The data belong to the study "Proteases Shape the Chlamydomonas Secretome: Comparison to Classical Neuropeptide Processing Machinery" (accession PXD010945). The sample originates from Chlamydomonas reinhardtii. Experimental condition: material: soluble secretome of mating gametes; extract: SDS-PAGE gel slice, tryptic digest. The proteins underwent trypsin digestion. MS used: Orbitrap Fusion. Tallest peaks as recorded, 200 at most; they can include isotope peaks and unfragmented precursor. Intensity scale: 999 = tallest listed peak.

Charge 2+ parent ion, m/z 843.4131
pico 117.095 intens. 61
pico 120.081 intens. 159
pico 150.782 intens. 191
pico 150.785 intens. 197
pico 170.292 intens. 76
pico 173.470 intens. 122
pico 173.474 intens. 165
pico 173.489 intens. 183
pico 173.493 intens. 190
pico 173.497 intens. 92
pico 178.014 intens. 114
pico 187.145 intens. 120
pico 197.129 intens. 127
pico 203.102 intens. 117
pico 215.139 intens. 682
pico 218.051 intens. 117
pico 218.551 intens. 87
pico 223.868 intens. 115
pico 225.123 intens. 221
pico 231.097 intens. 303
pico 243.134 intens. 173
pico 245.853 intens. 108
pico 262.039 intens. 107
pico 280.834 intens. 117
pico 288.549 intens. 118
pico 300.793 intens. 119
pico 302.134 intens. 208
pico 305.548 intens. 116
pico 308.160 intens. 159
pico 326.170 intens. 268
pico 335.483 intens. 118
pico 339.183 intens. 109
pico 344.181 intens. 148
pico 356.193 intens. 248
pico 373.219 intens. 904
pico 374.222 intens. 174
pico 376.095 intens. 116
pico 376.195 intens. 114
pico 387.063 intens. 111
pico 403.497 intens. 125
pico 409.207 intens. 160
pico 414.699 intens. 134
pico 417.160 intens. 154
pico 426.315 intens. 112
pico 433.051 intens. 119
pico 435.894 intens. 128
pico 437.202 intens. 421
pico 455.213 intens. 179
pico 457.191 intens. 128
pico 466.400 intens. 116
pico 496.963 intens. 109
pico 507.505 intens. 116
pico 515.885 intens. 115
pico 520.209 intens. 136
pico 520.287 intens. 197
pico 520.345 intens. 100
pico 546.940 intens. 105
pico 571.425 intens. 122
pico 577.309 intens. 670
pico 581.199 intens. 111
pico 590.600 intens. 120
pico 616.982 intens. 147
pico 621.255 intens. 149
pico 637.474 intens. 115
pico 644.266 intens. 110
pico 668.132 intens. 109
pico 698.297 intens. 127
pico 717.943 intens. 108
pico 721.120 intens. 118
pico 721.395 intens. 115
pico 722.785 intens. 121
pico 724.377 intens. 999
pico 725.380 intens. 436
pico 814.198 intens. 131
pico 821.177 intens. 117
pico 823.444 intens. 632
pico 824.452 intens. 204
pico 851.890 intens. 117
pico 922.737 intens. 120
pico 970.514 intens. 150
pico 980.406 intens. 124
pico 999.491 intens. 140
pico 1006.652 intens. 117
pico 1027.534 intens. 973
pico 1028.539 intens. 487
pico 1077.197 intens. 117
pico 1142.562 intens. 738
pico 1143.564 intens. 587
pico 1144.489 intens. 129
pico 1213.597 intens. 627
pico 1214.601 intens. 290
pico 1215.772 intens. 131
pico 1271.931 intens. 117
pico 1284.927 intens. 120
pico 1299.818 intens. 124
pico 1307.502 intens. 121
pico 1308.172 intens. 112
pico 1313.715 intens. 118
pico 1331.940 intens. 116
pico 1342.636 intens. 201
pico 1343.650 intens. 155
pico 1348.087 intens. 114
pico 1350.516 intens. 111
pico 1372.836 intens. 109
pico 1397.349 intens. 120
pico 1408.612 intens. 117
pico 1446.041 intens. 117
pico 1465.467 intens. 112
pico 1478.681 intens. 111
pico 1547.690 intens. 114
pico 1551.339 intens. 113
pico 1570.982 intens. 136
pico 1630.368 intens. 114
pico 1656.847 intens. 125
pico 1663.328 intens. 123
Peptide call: ELTEADGFVFGFPTR
Reliability: 99%
Other possibilities: none
Elemental formula: C78H112N18O24
Error: +1.2 ppm
Intensity explained: 52%
Bonds covered: 11 of 14
Fragment matches:
F immonium	120.081
internal TE-28	203.102
a2	215.139
b2-18	225.123
internal TE	231.097
b2	243.134
internal TEA	302.134
b3-18	326.170
b3	344.181
y3-17	356.193
y3	373.219
y3 M+1	374.222
internal TEAD	417.160
b4-18	455.213
y4	520.287
y5	577.309
b7-18	698.297
y6	724.377
y6 M+1	725.380
y7	823.444
y7 M+1	824.452
y8	970.514
y9	1027.534
y9 M+1	1028.539
y10	1142.562
y10 M+1	1143.564
y11	1213.597
y11 M+1	1214.601
y12	1342.636
y12 M+1	1343.650